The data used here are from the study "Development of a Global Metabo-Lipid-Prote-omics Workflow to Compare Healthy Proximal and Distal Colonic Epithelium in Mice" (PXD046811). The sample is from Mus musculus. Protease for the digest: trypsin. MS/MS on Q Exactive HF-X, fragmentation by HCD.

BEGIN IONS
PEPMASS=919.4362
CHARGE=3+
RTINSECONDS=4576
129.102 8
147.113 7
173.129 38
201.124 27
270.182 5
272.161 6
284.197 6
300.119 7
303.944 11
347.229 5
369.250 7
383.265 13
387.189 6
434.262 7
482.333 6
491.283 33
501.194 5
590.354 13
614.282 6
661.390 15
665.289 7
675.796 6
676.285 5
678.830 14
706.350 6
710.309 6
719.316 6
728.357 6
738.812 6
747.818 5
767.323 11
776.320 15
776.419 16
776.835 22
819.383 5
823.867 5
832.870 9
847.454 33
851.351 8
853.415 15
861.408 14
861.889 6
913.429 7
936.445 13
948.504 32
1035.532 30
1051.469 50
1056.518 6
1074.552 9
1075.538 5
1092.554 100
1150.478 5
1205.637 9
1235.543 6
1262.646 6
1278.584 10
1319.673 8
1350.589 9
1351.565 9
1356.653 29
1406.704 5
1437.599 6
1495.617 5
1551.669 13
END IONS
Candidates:
#1 SLADYRTEDPSDSGGLGSTADAVGSSLK (prob. 0.99)
Calculated monoisotopic mass: 2755.2784 Da; Mass error: +3.0 ppm; Protein match: Golgin subfamily A member 3 (Golga3, P55937); Residues: 245-272; Organism: Mus musculus; Order not fixed by the main ion series: S1-L2, Y5-R6, T7-E8, P10-S11, S26-L27
Explained peaks: y12 at 1092.554 | b9 at 1051.469 | a2 at 173.129 | y9 at 847.454 | y5 at 491.283 | y10 at 948.504 | y11 at 1035.532 | b2 at 201.124 | y8 at 776.419 | y7 at 661.390 | b15(2+) at 776.320 | y19(2+) at 853.415 | b8 at 936.445 | b15 at 1551.669 | y6 at 590.354 | b15-H2O(2+) at 767.323 | y26(2+) at 1278.584 | y12-H2O at 1074.552 | b16(2+) at 832.870 | y13 at 1205.637 | b12 at 1350.589 | y1-H2O at 129.102 | y15 at 1319.673 | y1 at 147.113 | prec-H2O(3+) at 913.429 | y4 at 434.262 | internal DPS at 300.119 | b3 at 272.161 | b14-H2O(2+) at 738.812 | b6 at 706.350 | y14 at 1262.646 | b13(2+) at 719.316 | b13 at 1437.599 | b4 at 387.189 | b11 at 1235.543 | b13-H2O(2+) at 710.309 | b12(2+) at 675.796 | y12-NH3 at 1075.538 | internal PSDSGG at 501.194 | y16 at 1406.704 | b16-H2O(2+) at 823.867 | b14(2+) at 747.818 | y3 at 347.229